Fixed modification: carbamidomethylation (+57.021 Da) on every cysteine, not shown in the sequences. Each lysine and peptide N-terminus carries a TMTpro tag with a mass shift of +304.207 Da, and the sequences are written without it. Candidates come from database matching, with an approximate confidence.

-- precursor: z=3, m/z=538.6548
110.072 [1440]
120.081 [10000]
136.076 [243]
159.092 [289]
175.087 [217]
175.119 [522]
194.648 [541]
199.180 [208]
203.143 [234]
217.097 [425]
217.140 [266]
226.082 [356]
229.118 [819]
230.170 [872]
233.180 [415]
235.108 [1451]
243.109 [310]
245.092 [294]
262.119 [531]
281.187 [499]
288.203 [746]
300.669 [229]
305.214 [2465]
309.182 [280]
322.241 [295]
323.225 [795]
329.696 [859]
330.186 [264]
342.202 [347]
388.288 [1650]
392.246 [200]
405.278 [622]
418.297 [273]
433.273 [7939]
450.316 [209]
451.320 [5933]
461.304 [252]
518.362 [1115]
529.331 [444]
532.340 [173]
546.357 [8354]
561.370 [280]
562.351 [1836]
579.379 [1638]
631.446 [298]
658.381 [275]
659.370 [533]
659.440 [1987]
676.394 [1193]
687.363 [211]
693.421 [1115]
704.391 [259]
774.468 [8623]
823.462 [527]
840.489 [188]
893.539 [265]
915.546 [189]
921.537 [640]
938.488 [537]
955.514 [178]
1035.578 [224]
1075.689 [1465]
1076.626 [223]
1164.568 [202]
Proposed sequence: QLLDFNQK 99%
Mods: only the fixed ones
Matched intensity: 77%
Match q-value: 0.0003
From protein: Exportin-1 (XPO1, A0A9F2KW87)
Residues: 15-22
Organism: Python bivittatus
Annotation: immonium F 120.081, int LD 229.118, int NQ 243.109, int FN 262.119, cleaved tag 305.214, int LLD 342.202, a1 405.278, b1 433.273, y1 451.320, a2 518.362, b2-NH3 529.331, b2 546.357, y2-H2O 561.370, y2-NH3 562.351, y2 579.379, a3 631.446, b3 659.440, y3-NH3 676.394, y3 693.421, b4 774.468, y4-NH3 823.462, y4 840.489, a5 893.539, b5 921.537, y5-NH3 938.488, y5 955.514, b6 1035.578

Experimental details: Material from Python bivittatus was analysed. Conditions of this sample: material: heart ventricle tissue; mixed: pooled feeding timepoints (TMT multiplex). Digestion enzyme: trypsin. Data acquired on Q Exactive HF-X. The peak lists were processed by MaxQuant, which moves fragments of known charge to their 1+ m/z.